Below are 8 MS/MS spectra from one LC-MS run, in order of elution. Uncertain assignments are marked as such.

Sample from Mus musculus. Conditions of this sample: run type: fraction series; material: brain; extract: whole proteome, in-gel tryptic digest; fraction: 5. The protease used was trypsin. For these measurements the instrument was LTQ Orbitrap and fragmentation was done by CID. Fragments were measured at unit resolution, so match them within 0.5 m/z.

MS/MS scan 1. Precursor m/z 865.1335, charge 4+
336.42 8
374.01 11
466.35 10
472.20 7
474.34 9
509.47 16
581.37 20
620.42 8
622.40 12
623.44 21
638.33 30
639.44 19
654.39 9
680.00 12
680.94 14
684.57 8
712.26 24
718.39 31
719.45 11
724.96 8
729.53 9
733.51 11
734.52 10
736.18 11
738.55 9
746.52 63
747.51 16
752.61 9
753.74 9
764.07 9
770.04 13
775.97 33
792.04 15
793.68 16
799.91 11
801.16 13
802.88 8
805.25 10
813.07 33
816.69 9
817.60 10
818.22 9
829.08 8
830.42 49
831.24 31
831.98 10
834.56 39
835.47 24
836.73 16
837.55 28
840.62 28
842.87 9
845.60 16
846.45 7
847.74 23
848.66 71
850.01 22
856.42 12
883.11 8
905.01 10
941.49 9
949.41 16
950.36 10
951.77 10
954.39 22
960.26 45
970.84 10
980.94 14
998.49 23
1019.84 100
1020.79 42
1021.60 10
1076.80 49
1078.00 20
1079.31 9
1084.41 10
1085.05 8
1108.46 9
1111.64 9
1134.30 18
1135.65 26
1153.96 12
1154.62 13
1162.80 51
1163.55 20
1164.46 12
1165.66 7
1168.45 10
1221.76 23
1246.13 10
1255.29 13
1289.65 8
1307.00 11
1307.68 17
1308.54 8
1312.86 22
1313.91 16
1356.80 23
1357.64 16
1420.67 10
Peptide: HAEQN(+0.98)GPVDGQGDNPGSQAAEHGADTAVPSDGDKK, probability 90%
Elemental formula: C139H213N45O59 | Monoisotopic mass: 3456.5050 Da | Explained intensity: 37%
Explained peaks:
374.01  y7^2
466.35  b4
581.37  b5
620.42  b6-18
638.33  b6
718.39  y22^3 or b7-17
746.52  y7
747.51  y7 M+1
834.56  b8
835.47  b8 M+1
845.60  y8
846.45  y8 M+1
949.41  b9
950.36  b9 M+1
960.26  y30^3
1019.84  y21^2
1076.80  y22^2
1134.30  y23^2
1162.80  y24^2
1163.55  b24^2 or a12
1255.29  y26^2
1289.65  b13-17
1312.86  y27^2
1356.80  b28^2
1420.67  b14

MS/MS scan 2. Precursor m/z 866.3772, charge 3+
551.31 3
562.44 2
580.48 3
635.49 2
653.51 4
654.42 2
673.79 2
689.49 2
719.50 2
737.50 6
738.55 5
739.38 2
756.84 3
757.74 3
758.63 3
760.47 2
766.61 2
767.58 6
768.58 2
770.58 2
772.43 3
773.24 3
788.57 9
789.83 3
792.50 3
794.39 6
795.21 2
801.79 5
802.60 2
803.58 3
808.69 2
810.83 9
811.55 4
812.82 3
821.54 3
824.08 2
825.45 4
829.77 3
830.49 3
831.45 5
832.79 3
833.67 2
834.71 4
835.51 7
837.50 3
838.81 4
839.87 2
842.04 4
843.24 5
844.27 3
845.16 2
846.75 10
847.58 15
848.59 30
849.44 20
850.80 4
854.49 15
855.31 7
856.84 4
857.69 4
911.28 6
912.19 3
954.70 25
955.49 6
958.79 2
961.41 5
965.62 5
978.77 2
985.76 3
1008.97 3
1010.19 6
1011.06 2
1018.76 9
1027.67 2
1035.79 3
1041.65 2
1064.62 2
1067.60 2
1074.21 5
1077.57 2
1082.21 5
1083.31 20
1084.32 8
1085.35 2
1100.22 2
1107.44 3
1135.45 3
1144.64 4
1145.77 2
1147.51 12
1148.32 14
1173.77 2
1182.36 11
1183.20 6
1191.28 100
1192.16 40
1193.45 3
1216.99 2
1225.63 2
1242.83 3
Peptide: SQSEEQSEASSEHLEQ(+0.98)FTQSAEK, probability 45% or SQSEEQSEASSEHLEQFTQSAEK as its M+1 isotope, probability 30%
Explained peaks, taking the likeliest candidate:
846.75  y15^2
954.70  y17^2
1018.76  b18^2 or y18^2
1083.31  y19^2
1148.32  y20^2
1191.28  y21^2

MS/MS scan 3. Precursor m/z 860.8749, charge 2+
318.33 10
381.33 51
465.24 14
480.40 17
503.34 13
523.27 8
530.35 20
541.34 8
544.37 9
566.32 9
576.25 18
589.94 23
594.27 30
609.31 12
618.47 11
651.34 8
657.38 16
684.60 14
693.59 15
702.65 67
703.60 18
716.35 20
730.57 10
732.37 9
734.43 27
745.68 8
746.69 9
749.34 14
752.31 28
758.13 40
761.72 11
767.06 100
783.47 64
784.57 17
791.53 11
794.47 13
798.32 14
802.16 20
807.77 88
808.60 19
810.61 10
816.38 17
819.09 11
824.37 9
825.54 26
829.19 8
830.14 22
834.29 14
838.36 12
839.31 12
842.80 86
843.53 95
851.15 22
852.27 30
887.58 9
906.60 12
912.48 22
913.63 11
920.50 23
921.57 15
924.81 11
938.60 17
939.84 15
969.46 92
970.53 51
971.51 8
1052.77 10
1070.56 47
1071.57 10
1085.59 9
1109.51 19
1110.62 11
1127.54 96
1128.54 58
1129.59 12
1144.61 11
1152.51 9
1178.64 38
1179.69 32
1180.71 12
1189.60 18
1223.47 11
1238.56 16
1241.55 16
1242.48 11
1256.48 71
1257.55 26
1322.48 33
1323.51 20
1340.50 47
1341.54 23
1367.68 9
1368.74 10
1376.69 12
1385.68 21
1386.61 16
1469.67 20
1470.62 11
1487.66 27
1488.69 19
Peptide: TSFEEGTGEC(+71.04)EVFSK, probability 90%
Elemental formula: C73H109N17O29S | Monoisotopic mass: 1719.7298 Da | Explained intensity: 49%
Explained peaks:
381.33  y3
465.24  b4
480.40  y4
566.32  a5
576.25  b5-18
594.27  b5
609.31  y5
651.34  b6
734.43  b7-18
752.31  b7
767.06  y13^2
783.47  y6
784.57  y6 M+1
810.61  y14^2
912.48  y7
913.63  y7 M+1
969.46  y8
970.53  y8 M+1
1070.56  y9
1071.57  y9 M+1
1109.51  y10-18
1110.62  y10-18 M+1
1127.54  y10
1128.54  y10 M+1
1223.47  b11-18
1238.56  y11-18
1241.55  b11
1242.48  b11 M+1
1256.48  y11
1257.55  y11 M+1
1340.50  b12
1341.54  b12 M+1
1385.68  y12
1386.61  y12 M+1
1469.67  b13-18
1470.62  b13-18 M+1
1487.66  b13
1488.69  b13 M+1

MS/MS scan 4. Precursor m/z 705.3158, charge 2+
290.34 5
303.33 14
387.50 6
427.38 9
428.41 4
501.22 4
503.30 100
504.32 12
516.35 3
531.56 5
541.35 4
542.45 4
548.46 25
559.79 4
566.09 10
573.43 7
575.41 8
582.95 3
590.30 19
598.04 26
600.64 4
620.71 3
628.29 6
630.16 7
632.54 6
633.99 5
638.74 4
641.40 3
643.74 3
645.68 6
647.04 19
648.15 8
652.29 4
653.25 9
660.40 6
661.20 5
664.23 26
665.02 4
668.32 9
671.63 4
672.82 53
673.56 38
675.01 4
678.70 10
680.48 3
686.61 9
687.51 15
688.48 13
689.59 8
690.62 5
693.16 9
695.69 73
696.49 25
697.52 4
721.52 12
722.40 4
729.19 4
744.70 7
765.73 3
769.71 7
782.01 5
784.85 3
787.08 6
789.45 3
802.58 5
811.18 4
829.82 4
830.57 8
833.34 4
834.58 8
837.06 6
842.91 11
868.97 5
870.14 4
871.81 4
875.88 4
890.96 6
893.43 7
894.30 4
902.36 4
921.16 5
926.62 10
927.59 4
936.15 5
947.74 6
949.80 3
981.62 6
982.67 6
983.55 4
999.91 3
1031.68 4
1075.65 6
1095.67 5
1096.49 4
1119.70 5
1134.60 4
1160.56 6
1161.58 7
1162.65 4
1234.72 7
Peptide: DVVNM(+15.99)LMYHDR as its M+1 isotope, probability 85%
Elemental formula: C59H93N17O19S2 | Monoisotopic mass: 1407.6275 Da | Explained intensity: 25%
Explained peaks:
290.34  y2
427.38  y3
428.41  b4
548.46  y8^2
573.43  y4-17
575.41  b5
590.30  y4
598.04  y9^2
695.69  p-18^2
721.52  y5
722.40  y5 M+1
802.58  b7-17
834.58  y6
981.62  y7
1095.67  y8
1119.70  b9
1234.72  b10

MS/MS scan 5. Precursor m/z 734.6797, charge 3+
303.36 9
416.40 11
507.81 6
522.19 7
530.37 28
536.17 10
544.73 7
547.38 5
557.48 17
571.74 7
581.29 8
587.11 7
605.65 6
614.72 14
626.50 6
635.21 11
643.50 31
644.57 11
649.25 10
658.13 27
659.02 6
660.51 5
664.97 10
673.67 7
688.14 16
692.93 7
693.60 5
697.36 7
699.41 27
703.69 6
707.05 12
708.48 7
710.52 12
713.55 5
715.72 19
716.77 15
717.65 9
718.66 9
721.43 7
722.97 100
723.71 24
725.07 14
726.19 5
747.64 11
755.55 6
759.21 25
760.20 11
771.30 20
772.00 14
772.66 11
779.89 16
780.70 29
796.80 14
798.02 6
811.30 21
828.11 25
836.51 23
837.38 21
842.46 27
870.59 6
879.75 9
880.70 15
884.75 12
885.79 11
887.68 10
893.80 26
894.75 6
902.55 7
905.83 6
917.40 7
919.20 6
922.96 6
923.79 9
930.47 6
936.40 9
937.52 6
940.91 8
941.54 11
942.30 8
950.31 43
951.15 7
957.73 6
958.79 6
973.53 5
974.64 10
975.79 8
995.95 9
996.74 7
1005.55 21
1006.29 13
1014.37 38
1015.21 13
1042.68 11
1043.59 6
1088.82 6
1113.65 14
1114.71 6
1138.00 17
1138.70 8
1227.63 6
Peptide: VETLHDFEAAN(+0.98)SDELNLQR, probability 15% or VETLHDFEAANSDELNLQR as its M+1 isotope, probability 10%
Explained peaks, taking the likeliest candidate:
303.36  y2
416.40  y3
530.37  y4
557.48  b10^2
614.72  b11^2
626.50  y5-17
643.50  y5
644.57  y5 M+1
707.05  b13-18^2
715.72  b13^2
755.55  y6-17
772.66  y6
780.70  b14^2
828.11  b15-18^2
842.46  b7
880.70  y15^2
887.68  y7
893.80  b16^2
950.31  b17^2
974.64  y8
1014.37  b18^2
1113.65  b10
1114.71  b10 M+1

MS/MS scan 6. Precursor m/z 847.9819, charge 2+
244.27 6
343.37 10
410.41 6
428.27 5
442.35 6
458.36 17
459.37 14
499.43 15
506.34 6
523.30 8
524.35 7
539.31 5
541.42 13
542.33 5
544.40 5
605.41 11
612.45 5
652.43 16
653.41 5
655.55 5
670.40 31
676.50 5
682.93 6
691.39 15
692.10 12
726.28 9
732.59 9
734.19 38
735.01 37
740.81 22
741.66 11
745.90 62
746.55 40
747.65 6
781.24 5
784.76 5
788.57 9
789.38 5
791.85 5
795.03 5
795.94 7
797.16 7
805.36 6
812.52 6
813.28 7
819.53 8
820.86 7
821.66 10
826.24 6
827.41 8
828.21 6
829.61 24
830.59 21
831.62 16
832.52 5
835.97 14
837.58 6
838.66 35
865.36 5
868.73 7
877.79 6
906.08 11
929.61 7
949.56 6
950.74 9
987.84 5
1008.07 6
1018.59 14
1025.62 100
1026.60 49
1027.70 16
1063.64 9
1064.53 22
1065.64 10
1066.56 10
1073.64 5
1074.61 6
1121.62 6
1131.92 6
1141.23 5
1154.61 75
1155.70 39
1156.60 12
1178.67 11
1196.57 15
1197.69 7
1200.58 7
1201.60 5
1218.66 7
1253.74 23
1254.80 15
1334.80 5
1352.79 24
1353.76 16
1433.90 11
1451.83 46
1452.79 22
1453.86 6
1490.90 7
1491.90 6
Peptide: ITVQVEPVC(+71.04)GVGVVPK, probability 75%
Explained peaks:
244.27  y2
343.37  y3
499.43  y5
523.30  b5-18
541.42  b5
542.33  b5 M+1
652.43  b6-18
655.55  y7
670.40  b6
691.39  y13^2
812.52  y8-17
829.61  y8
838.66  p-18^2
1025.62  y10
1026.60  y10 M+1
1154.61  y11
1155.70  y11 M+1
1178.67  b11-18
1196.57  b11
1197.69  b11 M+1
1253.74  y12 or b12
1334.80  b13-18
1352.79  b13
1353.76  b13 M+1
1433.90  b14-18
1451.83  b14
1452.79  b14 M+1

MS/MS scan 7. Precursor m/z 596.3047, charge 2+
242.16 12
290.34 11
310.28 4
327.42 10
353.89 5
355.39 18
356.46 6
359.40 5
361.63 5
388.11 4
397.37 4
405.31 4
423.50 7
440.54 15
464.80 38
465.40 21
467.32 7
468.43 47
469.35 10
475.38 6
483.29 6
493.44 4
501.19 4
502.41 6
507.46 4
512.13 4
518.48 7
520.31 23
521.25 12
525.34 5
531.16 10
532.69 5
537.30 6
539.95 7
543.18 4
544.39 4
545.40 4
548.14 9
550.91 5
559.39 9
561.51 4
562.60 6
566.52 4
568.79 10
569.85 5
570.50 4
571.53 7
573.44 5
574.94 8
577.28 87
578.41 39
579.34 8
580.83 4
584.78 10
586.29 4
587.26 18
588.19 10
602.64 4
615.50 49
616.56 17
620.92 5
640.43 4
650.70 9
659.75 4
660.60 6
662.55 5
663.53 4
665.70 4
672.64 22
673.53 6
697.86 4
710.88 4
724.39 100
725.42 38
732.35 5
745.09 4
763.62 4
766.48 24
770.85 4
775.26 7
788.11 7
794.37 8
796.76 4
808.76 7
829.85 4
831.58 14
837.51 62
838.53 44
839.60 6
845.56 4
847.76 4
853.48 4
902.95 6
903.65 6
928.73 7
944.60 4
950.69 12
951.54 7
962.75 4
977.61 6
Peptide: AGLILFGN(+0.98)DDR, probability 98%
Elemental formula: C52H82N14O18 | Monoisotopic mass: 1190.5932 Da | Explained intensity: 52%
Explained peaks:
242.16  b3
290.34  y2
327.42  a4
355.39  b4
356.46  b4 M+1
405.31  y3
468.43  b5
469.35  b5 M+1
520.31  y4
559.39  y5-18
577.28  y5
578.41  y5 M+1
587.26  p-18^2
615.50  b6
616.56  b6 M+1
672.64  b7
673.53  b7 M+1
724.39  y6
725.42  y6 M+1
837.51  y7
950.69  y8
951.54  y8 M+1

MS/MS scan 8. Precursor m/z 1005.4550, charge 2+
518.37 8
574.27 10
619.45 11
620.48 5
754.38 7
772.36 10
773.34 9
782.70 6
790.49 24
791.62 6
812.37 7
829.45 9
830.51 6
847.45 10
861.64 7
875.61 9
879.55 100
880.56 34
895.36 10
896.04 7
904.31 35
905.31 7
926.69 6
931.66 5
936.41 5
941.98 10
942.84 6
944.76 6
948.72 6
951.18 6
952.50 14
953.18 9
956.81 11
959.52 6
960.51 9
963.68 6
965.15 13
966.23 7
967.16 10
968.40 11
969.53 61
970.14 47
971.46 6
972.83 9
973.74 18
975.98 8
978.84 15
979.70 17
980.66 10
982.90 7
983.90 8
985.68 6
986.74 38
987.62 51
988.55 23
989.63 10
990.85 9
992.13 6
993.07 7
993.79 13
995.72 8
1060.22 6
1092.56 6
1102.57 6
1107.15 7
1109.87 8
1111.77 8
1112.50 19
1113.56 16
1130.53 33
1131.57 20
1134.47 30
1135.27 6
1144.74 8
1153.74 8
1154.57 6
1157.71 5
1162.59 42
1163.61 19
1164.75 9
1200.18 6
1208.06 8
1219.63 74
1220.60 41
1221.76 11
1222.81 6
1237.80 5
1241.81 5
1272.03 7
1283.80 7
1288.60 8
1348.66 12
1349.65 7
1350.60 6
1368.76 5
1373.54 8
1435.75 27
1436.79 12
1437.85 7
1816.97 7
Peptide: SDWGQSEGPWPYTTLER as its M+1 isotope, probability 99%
Elemental formula: C90H125N23O30 | Monoisotopic mass: 2007.8963 Da | Explained intensity: 45%
Explained peaks:
518.37  y4
574.27  b5
619.45  y5
620.48  y5 M+1
772.36  b7-18
790.49  b7
791.62  b7 M+1
829.45  b8-18
830.51  b8-18 M+1
847.45  b8
879.55  y7
880.56  y7 M+1
904.31  y15^2
952.50  y16-18^2
1102.57  a10
1112.50  b10-18
1113.56  b10-18 M+1
1130.53  b10
1131.57  b10 M+1
1162.59  y9
1163.61  y9 M+1
1219.63  y10
1220.60  y10 M+1
1348.66  y11
1349.65  y11 M+1
1373.54  b12-17
1435.75  y12
1436.79  y12 M+1
1816.97  b16-18